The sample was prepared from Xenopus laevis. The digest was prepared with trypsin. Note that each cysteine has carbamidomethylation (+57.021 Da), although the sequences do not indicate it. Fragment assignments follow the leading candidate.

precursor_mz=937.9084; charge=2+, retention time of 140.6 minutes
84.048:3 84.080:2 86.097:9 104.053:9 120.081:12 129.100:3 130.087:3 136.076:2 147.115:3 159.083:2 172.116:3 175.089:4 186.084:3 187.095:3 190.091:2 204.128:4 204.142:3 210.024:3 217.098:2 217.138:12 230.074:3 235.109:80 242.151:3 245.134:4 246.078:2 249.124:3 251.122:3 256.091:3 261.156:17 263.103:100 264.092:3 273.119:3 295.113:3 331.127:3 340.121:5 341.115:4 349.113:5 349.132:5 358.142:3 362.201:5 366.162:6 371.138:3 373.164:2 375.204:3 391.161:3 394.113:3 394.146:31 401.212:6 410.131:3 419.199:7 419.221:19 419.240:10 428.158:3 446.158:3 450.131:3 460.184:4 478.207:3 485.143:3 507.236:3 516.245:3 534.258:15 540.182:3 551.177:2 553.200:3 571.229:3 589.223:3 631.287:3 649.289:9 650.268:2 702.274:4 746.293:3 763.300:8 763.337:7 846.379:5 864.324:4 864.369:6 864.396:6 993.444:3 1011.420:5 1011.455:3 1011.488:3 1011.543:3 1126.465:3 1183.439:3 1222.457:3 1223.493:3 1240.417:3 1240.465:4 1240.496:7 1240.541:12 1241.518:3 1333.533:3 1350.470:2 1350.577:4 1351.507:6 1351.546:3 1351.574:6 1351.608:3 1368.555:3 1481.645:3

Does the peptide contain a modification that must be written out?
Nope.

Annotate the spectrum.
263.103 b2 | 235.109 a2 | 394.146 b3 | 419.221 y5 | 261.156 y3 | 534.258 y6 | 217.138 internal MI-CO | 120.081 F immonium | 86.097 L/I immonium | 649.289 y7 | 104.053 M immonium | 763.337 y8 | 1240.496 y13 | 864.369 b8 | 366.162 a3 | 1351.574 y14-H2O M+1 | 401.212 y5-H2O | 362.201 y4 | 1011.420 b9 | 846.379 y9-H2O | 204.128 y2 | 1350.577 y14-H2O | 245.134 internal MI | 129.100 y1-H2O | 746.293 y8-NH3 | 331.127 internal TND | 1351.546 y14-NH3 | 993.444 b9-H2O | 249.124 internal FT | 186.084 internal QG | 631.287 y7-H2O | 1223.493 y13-NH3 | 507.236 b4 | 1126.465 y11 | 1183.439 y12 | 1011.455 y10 | 516.245 y6-H2O | 1368.555 y14 | 230.074 internal ND | 242.151 internal IQ | 1241.518 y13 M+1 | 446.158 internal TNDD | 130.087 y1-NH3 | 1481.645 y15 | 1222.457 y13-H2O | 147.115 y1 | 358.142 internal QGGD | 273.119 internal GTGG | 84.080 K-NH3 immonium

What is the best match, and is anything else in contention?
DFMIQGGDFTNDDGTGGK
Confidence in the match: 0.90